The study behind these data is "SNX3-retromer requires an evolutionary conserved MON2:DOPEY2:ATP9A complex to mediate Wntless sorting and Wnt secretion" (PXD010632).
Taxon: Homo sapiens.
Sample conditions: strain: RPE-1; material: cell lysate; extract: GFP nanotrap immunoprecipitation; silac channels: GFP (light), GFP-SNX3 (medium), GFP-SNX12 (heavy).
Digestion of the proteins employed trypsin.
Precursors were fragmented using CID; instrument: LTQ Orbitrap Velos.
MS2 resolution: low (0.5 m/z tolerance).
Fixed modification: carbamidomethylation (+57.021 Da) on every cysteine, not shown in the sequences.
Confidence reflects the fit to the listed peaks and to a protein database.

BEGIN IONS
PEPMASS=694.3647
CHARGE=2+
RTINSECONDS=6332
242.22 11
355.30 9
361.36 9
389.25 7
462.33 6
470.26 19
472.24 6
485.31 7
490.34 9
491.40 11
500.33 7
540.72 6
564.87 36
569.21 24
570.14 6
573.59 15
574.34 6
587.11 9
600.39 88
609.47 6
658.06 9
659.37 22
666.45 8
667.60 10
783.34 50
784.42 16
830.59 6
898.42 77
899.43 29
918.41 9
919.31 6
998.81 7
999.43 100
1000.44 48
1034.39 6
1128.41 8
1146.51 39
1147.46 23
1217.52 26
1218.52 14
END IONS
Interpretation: GLAFTDVDVDSIK[Label:13C(6)15N(2)]
Posterior probability: 99%
Modifications: a heavy SILAC label on K13
Chemical formula: C55[13C]6H98N12[15N]2O22
Precursor error: +1.9 ppm
Backbone bonds with an ion: 8 of 12
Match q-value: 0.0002
Neutral mass: 1386.715 Da
Labelled peaks: 242.22 (b3+), 355.30 (y3+), 361.36 (a4+), 389.25 (b4+), 462.33 (a5+), 470.26 (y4+), 472.24 (b5-H2O+), 490.34 (b5+), 491.40 (y9-H2O++), 500.33 (y9++), 564.87 (y10-H2O++), 569.21 (y5+), 570.14 (y5+ 13C), 587.11 (b6-H2O+), 600.39 (y11-H2O++), 609.47 (y11++), 783.34 (y7+), 784.42 (y7+ 13C), 898.42 (y8+), 899.43 (y8+ 13C), 918.41 (b9+), 919.31 (b9+ 13C), 999.43 (y9+), 1000.44 (y9+ 13C), 1128.41 (y10-H2O+), 1146.51 (y10+), 1147.46 (y10+ 13C), 1217.52 (y11+), 1218.52 (y11+ 13C)